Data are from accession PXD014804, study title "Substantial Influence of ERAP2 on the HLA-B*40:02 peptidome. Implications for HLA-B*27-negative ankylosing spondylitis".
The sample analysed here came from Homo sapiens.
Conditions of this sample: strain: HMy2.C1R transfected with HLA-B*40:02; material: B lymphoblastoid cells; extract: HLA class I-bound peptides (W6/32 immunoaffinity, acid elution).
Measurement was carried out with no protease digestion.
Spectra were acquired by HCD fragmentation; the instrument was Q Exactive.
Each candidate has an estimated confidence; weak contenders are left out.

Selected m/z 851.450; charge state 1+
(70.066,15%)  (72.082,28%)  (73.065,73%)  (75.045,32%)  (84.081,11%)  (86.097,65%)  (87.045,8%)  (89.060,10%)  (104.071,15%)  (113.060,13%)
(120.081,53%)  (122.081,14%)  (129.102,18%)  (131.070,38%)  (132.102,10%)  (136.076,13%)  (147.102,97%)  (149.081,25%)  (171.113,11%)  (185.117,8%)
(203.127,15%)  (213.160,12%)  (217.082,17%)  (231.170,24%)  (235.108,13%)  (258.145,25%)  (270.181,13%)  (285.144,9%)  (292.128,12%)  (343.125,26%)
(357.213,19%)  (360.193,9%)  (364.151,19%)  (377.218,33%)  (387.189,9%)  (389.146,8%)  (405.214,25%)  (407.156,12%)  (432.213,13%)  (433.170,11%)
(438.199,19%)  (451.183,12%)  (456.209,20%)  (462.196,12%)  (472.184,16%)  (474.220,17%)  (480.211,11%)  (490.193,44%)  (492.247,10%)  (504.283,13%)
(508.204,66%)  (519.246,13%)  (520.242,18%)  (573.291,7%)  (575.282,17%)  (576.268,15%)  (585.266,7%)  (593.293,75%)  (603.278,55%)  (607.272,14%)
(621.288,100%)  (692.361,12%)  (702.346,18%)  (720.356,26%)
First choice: TDFSGIVL
Estimated confidence: confident, 99%
Also possible: none close
PTMs: none; Formula: C39H62N8O13; Calculated mass: 850.4436 Da; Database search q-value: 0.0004; Protein match: General transcription factor 3C polypeptide 3 (GTF3C3, Q9Y5Q9); Location: 350-357; Measured neutral mass: 850.443 Da
Explained peaks:
72.082: V immonium
86.097: L/I immonium
120.081: F immonium
132.102: y1
213.160: y2-H2O
217.082: b2
231.170: y2
258.145: internal SGI
270.181: internal GIV
292.128: internal FSG
357.213: internal SGIV
364.151: b3
405.214: internal FSGI
407.156: internal DFSG
433.170: b4-H2O
451.183: b4
480.211: a5
490.193: b5-H2O
508.204: b5
593.293: a6
603.278: b6-H2O
621.288: b6
692.361: a7
702.346: b7-H2O
720.356: b7